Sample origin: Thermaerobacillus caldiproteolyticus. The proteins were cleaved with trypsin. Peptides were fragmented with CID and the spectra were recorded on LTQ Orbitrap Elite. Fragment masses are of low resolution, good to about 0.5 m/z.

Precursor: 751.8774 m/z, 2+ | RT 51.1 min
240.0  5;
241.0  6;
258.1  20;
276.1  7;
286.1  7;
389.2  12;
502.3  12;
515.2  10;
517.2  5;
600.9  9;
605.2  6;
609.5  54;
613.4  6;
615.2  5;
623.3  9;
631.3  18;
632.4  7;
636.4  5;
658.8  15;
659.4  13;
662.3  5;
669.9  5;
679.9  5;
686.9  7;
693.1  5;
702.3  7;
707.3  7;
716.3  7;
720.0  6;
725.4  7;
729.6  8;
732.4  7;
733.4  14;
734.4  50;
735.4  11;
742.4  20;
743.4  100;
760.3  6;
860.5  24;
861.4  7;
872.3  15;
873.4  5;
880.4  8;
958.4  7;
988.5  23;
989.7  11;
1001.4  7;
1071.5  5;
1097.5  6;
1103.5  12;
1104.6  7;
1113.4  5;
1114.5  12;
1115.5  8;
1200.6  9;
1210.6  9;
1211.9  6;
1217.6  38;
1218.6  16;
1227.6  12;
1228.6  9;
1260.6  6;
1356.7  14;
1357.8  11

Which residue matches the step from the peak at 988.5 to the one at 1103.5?
The gap equals 115.0 and corresponds to aspartate (D), which has a residue mass of 115.0.

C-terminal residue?
Lysine, written K.

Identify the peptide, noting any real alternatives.
1. WVNDKNDELLEK (near certain)

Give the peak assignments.
a2 or y2-H2O at 258.1; y2 at 276.1; b2 at 286.1; y3 at 389.2; y4 at 502.3; b4 at 515.2; y10++ at 609.5; y5-H2O at 613.4; y5 at 631.3; y5 M+1 at 632.4; y11++ at 658.8; y7 at 860.5; y7 M+1 at 861.4; b7 at 872.3; b7 M+1 at 873.4; y8 at 988.5; b8 at 1001.4; b9-NH3 at 1097.5; y9 at 1103.5; y9 M+1 at 1104.6; b9 at 1114.5; b9 M+1 at 1115.5; y10-NH3 at 1200.6; b10-NH3 at 1210.6; y10 at 1217.6; y10 M+1 at 1218.6; b10 at 1227.6; b10 M+1 at 1228.6; b11 at 1356.7; b11 M+1 at 1357.8

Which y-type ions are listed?
y2, y3, y4, y5, y7, y8, y9, y10 and y11.

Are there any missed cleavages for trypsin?
Yes, 1: after K5.

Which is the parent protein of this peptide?
Peptide/nickel transport system substrate-binding protein (HNR31_003217, A0A7W0C114), residues 514 to 525.